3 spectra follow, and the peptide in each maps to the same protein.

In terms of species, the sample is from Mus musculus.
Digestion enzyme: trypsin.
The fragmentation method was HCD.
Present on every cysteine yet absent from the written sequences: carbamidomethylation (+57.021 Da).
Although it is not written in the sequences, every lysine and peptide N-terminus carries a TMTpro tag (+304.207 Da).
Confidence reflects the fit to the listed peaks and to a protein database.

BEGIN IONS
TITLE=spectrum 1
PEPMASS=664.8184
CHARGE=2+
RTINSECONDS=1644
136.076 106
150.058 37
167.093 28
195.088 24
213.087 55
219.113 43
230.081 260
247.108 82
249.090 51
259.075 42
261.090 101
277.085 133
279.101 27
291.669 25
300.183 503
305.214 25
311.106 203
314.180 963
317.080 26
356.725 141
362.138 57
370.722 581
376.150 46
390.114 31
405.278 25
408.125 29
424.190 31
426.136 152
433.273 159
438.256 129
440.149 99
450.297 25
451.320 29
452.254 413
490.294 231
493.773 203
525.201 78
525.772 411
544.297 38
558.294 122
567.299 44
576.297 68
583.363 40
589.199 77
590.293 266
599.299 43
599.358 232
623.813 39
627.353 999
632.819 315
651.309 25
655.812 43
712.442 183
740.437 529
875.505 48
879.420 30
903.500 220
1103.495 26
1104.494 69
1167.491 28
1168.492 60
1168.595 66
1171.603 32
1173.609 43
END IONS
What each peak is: 150.058 = y1 +M; 279.101 = y2 +E; 426.136 = y3 +M(+15.99); 589.199 = y4 +Y; 433.273 = b1 +Q; 490.294 = b2 +G; 627.353 = b3 +H; 740.437 = b4 +I; 370.722 = b4^2; 903.500 = b5 +Y; 452.254 = b5^2; 525.772 = b6^2 +M(+15.99); 590.293 = b7^2 +E; 261.090 = y2-H2O; 362.138 = y3-CH4SO; 408.125 = y3-H2O; 525.201 = y4-CH4SO; 405.278 = a1; 599.358 = a3; 712.442 = a4; 875.505 = a5; 632.819 = prec-CH4SO^2; 655.812 = prec-H2O^2; 167.093 = int GH-CO; 195.088 = int GH; 249.090 = int M(+15.99)E-CO; 259.075 = int M(+15.99)E-H2O; 277.085 = int M(+15.99)E; 311.106 = int YM(+15.99); 424.190 = int IYM(+15.99); 440.149 = int YM(+15.99)E; 136.076 = immonium Y; 305.214 = whole tag
Interpretation: QGHIYM(+15.99)EM
Probability: 99%

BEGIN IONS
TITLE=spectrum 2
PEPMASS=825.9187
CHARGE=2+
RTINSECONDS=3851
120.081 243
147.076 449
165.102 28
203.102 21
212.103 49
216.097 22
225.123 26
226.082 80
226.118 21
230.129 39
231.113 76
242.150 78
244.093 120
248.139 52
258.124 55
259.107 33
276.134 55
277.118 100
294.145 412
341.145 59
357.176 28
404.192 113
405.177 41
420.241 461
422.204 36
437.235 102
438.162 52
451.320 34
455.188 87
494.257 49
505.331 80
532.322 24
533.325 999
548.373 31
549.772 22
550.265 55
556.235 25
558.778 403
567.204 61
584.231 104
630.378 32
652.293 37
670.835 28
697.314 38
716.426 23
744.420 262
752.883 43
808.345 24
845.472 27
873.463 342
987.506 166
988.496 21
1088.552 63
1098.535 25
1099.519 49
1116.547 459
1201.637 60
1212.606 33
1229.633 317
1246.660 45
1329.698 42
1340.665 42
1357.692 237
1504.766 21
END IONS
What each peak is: 147.076 = y1 +Q; 294.145 = y2 +F; 422.204 = y3 +Q; 420.241 = b1 +D; 533.325 = b2 +I; 630.378 = b3 +P; 744.420 = b4 +N; 873.463 = b5 +E; 987.506 = b6 +N; 1116.547 = b7 +E; 1229.633 = b8 +L; 1357.692 = b9 +Q; 1504.766 = b10 +F; 276.134 = y2-H2O; 277.118 = y2-NH3; 404.192 = y3-H2O; 405.177 = y3-NH3; 1098.535 = b7-H2O; 1099.519 = b7-NH3; 1212.606 = b8-NH3; 1340.665 = b9-NH3; 505.331 = a2; 716.426 = a4; 845.472 = a5; 1088.552 = a7; 1201.637 = a8; 1329.698 = a9; 212.103 = int PN; 216.097 = int NE-CO; 226.082 = int NE-H2O; 242.150 = int LQ; 244.093 = int NE; 341.145 = int PNE; 357.176 = int NEL; 455.188 = int PNEN; 584.231 = int PNENE; 697.314 = int PNENEL; 120.081 = immonium F
Interpretation: DIPNENELQFQ
Probability: 99%

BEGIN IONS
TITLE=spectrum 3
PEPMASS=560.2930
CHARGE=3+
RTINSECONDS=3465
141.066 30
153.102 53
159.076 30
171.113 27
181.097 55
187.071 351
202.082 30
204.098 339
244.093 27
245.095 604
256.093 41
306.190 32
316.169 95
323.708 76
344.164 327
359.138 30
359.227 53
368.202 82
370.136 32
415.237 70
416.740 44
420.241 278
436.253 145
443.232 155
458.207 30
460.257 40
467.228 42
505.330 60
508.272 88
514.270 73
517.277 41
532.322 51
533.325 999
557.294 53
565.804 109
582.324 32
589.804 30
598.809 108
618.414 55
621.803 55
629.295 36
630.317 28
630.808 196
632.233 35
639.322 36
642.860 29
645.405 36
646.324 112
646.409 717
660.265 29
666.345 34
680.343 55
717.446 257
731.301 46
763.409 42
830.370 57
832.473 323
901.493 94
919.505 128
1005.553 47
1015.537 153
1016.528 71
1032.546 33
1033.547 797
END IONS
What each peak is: 204.098 = y2 +AN; 646.324 = y6; 420.241 = b1 +D; 533.325 = b2 +L; 646.409 = b3 +I; 717.446 = b4 +A; 832.473 = b5 +D; 919.505 = b6 +S; 1033.547 = b7 +N; 187.071 = y2-NH3; 582.324 = y6-CH4SO; 629.295 = y6-NH3; 830.370 = y8-NH3; 901.493 = b6-H2O; 1015.537 = b7-H2O; 1016.528 = b7-NH3; 505.330 = a2; 618.414 = a3; 1005.553 = a7; 171.113 = int VA; 202.082 = int SN; 245.095 = int PM(+15.99); 344.164 = int PM(+15.99)V; 359.138 = int NPM(+15.99); 443.232 = int PM(+15.99)VV; 458.207 = int NPM(+15.99)V; 514.270 = int PM(+15.99)VVA
Interpretation: DLIADSNPM(+15.99)VVAN
Probability: 99%

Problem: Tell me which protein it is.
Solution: AP-2 complex subunit beta (Ap2b1, Q9DBG3).

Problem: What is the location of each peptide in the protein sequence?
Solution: DLIADSNPMVVAN (167-179), QGHIYMEM (733-740), DIPNENELQFQ (843-853).

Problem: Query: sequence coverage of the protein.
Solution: The coverage comes to 32 of 937 residues, or 3%.